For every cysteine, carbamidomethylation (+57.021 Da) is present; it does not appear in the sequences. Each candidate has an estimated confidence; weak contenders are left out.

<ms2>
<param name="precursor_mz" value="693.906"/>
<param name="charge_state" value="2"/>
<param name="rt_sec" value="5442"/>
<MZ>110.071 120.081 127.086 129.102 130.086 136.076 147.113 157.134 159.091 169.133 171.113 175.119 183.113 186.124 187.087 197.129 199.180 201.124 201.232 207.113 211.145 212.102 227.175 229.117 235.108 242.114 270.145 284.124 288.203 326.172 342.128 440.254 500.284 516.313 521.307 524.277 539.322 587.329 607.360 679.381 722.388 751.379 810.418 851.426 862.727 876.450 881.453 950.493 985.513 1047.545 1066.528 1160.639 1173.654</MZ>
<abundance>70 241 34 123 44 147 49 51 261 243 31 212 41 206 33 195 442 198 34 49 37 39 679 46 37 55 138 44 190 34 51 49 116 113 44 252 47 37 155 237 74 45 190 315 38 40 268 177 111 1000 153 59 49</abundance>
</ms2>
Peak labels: {"y1 +R": 175.119, "y5": 607.360, "y6 +D": 722.388, "y7 +E": 851.426, "y8 +V": 950.493, "y9 +P": 1047.545, "y9(2+)": 524.277, "y10 +L": 1160.639, "b2 +IL": 227.175, "a2": 199.180, "internal PV-CO": 169.133, "internal PV": 197.129, "internal VE-CO": 201.124, "internal LP": 211.145, "internal VE": 229.117, "internal PVE": 326.172, "immonium Y": 136.076}
Peptide call: ILLPVEDYIVGR - high
Modified residues: none | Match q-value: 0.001 | Source protein: Pescadillo homolog (LOC101257580, A0A3Q7HD34) | Residues: 418-429

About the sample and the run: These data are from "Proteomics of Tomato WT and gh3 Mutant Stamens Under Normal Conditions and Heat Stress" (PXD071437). Sample origin: Solanum lycopersicum. The sample: strain: Micro-Tom; material: stamens from 10 mm floral buds. Protein digestion was performed with trypsin. Data acquired on Q Exactive.